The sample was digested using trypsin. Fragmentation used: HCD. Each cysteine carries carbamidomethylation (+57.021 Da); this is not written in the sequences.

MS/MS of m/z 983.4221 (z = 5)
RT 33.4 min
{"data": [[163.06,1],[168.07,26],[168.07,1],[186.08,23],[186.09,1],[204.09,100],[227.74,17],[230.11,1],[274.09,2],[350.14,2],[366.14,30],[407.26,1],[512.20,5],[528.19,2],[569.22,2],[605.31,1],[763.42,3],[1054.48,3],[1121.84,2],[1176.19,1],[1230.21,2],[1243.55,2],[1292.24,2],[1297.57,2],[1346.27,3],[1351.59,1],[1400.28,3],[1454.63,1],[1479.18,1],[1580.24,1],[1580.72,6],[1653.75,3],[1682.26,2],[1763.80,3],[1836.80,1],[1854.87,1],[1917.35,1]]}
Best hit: no confident match
Observed mass: 4912.074 Da